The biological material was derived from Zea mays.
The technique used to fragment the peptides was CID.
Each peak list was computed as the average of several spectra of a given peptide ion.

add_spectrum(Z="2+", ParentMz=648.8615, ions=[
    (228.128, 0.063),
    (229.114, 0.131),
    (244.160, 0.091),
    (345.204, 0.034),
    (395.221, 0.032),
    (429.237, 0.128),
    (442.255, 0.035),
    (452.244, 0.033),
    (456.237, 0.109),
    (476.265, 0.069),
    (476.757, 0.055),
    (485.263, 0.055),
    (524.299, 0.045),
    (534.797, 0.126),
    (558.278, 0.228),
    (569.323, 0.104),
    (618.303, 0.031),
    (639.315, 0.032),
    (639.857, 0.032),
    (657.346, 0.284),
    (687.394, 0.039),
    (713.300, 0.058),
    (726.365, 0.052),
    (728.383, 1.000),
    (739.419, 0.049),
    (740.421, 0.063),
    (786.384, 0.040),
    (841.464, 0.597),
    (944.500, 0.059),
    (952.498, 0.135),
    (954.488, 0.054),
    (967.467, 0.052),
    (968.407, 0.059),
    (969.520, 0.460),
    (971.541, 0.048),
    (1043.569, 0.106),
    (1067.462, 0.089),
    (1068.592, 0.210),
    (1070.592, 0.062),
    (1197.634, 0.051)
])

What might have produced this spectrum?
#1 VEVQLAVEGQPK: very high

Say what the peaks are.
y2 244.16, y4 429.24, y5 558.28, y6 657.35, y7 728.38, y8 841.46, y9 969.52, y9²⁺ 485.26, y10 1068.59, y10²⁺ 534.80, y11 1197.63, b2 229.11, b4 456.24, b5 569.32, b7 739.42, y9-NH3 952.50, y9-H2O²⁺ 476.27, y9-NH3²⁺ 476.76, int VQ 228.13

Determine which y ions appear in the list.
y2, y4, y5, y6, y7, y8, y9, y10 and y11.